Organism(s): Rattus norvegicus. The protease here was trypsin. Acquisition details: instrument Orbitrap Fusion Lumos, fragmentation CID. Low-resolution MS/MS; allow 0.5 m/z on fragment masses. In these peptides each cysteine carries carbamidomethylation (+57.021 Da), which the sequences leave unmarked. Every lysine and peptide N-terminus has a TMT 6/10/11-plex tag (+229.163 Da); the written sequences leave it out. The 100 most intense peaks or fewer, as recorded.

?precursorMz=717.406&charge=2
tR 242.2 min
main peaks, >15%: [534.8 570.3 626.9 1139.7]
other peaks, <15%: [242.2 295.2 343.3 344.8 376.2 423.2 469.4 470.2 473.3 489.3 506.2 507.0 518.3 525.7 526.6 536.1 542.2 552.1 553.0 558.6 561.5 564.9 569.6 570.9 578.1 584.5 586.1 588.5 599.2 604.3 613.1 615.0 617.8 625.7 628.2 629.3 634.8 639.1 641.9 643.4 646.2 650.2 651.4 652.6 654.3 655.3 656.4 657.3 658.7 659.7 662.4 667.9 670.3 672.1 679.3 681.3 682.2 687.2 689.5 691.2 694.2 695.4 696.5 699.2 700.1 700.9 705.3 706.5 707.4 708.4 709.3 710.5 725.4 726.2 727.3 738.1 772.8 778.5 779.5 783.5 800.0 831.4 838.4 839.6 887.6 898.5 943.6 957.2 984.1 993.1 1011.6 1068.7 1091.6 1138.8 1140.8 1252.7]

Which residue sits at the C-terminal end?
Y (tyrosine).

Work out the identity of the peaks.
y2+ at 295.2, y6+ at 651.4, y6+ M+1 at 652.6, parent-H2O++ at 708.4, b5+ at 783.5, b6+ at 898.5, b7+ at 1011.6, y10+ at 1091.6, b9+ at 1139.7, b9+ M+1 at 1140.8

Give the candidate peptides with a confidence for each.
1. LPETIDLGALY	99%

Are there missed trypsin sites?
No site was missed.

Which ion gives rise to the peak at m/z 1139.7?
m/z 1139.7: b9+, the first 9 residues (LPETIDLGA), charge 1+.

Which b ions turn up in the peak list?
b5, b6, b7 and b9.